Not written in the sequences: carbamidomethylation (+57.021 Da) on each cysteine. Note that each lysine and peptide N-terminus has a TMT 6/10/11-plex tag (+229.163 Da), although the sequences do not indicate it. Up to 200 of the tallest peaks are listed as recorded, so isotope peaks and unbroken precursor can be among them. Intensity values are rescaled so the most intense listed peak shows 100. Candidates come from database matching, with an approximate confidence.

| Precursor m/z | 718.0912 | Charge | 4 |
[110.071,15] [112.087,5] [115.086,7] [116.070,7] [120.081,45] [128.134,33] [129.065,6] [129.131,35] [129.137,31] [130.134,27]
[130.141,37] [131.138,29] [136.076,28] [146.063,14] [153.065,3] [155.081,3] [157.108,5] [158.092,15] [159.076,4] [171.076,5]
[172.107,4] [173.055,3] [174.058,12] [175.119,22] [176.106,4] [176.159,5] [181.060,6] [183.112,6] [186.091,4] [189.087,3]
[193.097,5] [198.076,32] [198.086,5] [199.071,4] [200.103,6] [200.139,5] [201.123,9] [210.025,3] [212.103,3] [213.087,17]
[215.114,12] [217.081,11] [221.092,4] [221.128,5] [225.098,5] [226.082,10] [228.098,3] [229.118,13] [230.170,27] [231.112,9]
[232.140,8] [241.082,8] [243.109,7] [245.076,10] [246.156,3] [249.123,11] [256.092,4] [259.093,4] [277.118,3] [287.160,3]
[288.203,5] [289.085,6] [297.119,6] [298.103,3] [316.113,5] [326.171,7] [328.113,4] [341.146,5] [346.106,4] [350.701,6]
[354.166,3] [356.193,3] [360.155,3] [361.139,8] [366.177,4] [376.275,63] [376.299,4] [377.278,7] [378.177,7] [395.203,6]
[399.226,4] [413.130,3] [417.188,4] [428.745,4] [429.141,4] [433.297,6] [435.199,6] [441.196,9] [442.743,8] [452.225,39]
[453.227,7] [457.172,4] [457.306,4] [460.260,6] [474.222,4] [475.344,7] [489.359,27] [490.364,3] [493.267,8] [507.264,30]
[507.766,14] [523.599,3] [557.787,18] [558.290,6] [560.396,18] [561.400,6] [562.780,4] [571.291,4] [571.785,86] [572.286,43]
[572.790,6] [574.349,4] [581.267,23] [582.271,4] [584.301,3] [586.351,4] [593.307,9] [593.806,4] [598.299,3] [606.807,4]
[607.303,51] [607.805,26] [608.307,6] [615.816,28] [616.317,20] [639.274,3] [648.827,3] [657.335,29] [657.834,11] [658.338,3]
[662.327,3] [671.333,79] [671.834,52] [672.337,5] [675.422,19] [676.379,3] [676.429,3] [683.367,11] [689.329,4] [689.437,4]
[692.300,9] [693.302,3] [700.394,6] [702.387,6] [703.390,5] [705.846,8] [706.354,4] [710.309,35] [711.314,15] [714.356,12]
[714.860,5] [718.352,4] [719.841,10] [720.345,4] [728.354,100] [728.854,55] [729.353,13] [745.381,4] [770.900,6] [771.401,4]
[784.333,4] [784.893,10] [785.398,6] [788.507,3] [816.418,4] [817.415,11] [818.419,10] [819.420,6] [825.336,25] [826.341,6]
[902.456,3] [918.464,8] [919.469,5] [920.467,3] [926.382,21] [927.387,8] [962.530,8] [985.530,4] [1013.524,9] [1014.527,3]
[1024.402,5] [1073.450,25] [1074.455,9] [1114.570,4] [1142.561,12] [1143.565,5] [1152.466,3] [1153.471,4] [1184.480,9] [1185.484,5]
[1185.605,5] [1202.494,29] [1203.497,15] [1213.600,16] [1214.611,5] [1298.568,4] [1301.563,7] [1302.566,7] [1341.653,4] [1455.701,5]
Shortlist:
1. ARENPSEEAQNLVEFTDEEGYGR (near certain)
PTMs: only the fixed ones
Monoisotopic mass: 2868.3365 Da
Precursor error: -0.3 ppm
Explained intensity: 67%
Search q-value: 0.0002
Residues whose order the peaks leave open: A1-R2
Ions assigned: 112.09 -> Imm-R-NH3 | 120.08 -> Imm-F | 128.13 -> tag reporter | 129.13 -> tag reporter | 129.14 -> tag reporter | 130.13 -> tag reporter | 130.14 -> tag reporter | 131.14 -> tag reporter | 136.08 -> Imm-Y | 157.11 -> y1-H2O | 158.09 -> y1-NH3 | 172.11 -> int(AQ-CO) | 175.12 -> y1 | 189.09 -> int(SE-CO) | 193.10 -> int(GY-CO) | 199.07 -> int(SE-H2O) | 200.10 -> int(AQ) | 201.12 -> int(VE-CO) | 212.10 -> int(NP) | 215.11 -> y2-NH3 | 217.08 -> int(SE) | 221.09 -> int(GY) | 221.13 -> int(FT-CO) | 229.12 -> int(VE) | 230.17 -> tag ion | 231.11 -> int(FT-H2O) | 232.14 -> y2 | 241.08 -> int(EE-H2O) | 243.11 -> int(QN) | 245.08 -> int(DE) | 249.12 -> int(FT) | 259.09 -> int(EE) | 277.12 -> int(EF) | 298.10 -> int(EEG-H2O) | 316.11 -> int(EEG) | 341.15 -> int(ENP) | 350.70 -> b4²⁺ | 356.19 -> int(QNL) | 378.18 -> y3-NH3 | 395.20 -> y3 | 399.23 -> b5²⁺ | 435.20 -> y4-NH3 | 442.74 -> b6²⁺ | 452.23 -> y4 | 453.23 -> y4 isotope | 457.31 -> b2 | 507.26 -> b7²⁺ | 507.77 -> b7²⁺ isotope | 562.78 -> b8-H2O²⁺ | 571.79 -> b8²⁺ | 572.29 -> b8²⁺ isotope | 572.79 -> b8²⁺ 2nd isotope | 581.27 -> y5 | 582.27 -> y5 isotope | 586.35 -> b3 | 598.30 -> b9-H2O²⁺ | 607.30 -> b9²⁺ | 607.81 -> b9²⁺ isotope | 608.31 -> b9²⁺ 2nd isotope | 662.33 -> b10-H2O²⁺ | 671.33 -> b10²⁺ | 671.83 -> b10²⁺ isotope | 672.34 -> b10²⁺ 2nd isotope | 683.37 -> b4-NH3 | 692.30 -> y6-H2O | 693.30 -> y6-H2O isotope | 700.39 -> b4 | 710.31 -> y6 | 711.31 -> y6 isotope | 719.84 -> b11-NH3²⁺ | 720.35 -> b11-NH3²⁺ isotope | 728.35 -> b11²⁺ | 728.85 -> b11²⁺ isotope | 729.35 -> b11²⁺ 2nd isotope | 784.89 -> b12²⁺ | 785.40 -> b12²⁺ isotope | 825.34 -> y7 | 826.34 -> y7 isotope | 926.38 -> y8 | 927.39 -> y8 isotope | 985.53 -> a7 | 1013.52 -> b7 | 1014.53 -> b7 isotope | 1073.45 -> y9 | 1074.46 -> y9 isotope | 1114.57 -> a8 | 1142.56 -> b8 | 1143.57 -> b8 isotope | 1184.48 -> y10-H2O | 1185.48 -> y10-H2O isotope | 1185.61 -> a9 | 1202.49 -> y10 | 1203.50 -> y10 isotope | 1213.60 -> b9 | 1214.61 -> b9 isotope | 1301.56 -> y11 | 1302.57 -> y11 isotope | 1341.65 -> b10 | 1455.70 -> b11

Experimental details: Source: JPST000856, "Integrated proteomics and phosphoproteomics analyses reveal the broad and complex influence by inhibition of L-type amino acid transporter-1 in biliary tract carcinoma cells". The sample was prepared from Homo sapiens. Protease for the digest: trypsin. MS instrument: Q Exactive.